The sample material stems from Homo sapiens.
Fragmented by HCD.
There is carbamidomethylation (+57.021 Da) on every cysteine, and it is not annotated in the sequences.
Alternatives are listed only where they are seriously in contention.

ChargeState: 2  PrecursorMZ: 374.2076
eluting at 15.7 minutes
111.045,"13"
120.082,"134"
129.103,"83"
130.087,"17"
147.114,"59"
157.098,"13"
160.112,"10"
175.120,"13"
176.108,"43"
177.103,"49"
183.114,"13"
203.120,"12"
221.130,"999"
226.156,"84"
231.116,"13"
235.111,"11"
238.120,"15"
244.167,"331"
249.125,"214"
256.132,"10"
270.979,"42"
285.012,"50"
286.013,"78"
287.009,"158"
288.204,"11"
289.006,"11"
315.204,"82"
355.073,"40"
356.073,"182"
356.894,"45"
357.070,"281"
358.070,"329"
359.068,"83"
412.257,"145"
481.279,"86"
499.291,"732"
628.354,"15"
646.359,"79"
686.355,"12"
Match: TFSPAPK (99%)
Modifications: none
Chemical formula: C35H54N8O10
Precursor error: +5.8 ppm
Share of listed intensity explained: 68%
Bond coverage: 6 of 6
Taxon: Homo sapiens
Measured neutral mass: 746.401 Da
Fragment assignments: 147.11 y1, 244.17 y2, 315.20 y3, 412.26 y4, 499.29 y5, 646.36 y6, 249.13 b2, 129.10 y1-H2O, 130.09 y1-NH3, 226.16 y2-H2O, 481.28 y5-H2O, 628.35 y6-H2O, 231.12 b2-H2O, 221.13 a2, 235.11 internal FS, 238.12 internal SPA-H2O, 256.13 internal SPA, 120.08 F immonium